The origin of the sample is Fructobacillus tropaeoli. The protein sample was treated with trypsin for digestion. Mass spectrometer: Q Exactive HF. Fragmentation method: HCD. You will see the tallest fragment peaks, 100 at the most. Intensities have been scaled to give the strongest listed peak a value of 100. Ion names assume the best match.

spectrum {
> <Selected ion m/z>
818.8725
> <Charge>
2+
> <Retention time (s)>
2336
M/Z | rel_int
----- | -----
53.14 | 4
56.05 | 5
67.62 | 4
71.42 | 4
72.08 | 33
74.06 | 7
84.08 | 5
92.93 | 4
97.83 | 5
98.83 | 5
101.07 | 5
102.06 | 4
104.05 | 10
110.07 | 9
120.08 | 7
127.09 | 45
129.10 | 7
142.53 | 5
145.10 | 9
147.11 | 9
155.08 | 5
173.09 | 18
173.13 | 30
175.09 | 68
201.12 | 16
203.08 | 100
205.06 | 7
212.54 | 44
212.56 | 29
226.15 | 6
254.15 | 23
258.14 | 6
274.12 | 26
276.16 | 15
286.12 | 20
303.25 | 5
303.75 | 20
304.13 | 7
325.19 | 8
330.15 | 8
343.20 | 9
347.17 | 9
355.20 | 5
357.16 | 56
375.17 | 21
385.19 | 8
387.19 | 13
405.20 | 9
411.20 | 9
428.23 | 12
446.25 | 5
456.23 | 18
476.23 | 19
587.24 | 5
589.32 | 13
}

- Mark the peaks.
  Imm-V = 72.08 | Imm-T = 74.06 | Imm-K-NH3 = 84.08 | Imm-E = 102.06 | Imm-M = 104.05 | y1-H2O = 129.10 | int. AT-CO = 145.10 | y1 = 147.11 | int. AT-H2O = 155.08 | int. AT = 173.09 | int. TV-CO = 173.13 | a2 = 175.09 | int. TV = 201.12 | b2 = 203.08 | y2-H2O = 258.14 | b3 = 274.12 | y2 = 276.16 | int. MAT-H2O = 286.12 | int. MAT = 304.13 | a4 = 347.17 | b4-H2O = 357.16 | b4 = 375.17 | y3-H2O = 387.19 | y3 = 405.20 | b5-H2O = 456.23 | y4 = 476.23 | y5 = 589.32

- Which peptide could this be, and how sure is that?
  AMATVTDDGADLAEEK
Conf.: near certain
Lower-ranked matches: none close

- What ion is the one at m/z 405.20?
  Peak m/z 405.20 -> y3: the last 3 residues (EEK), charge 1+.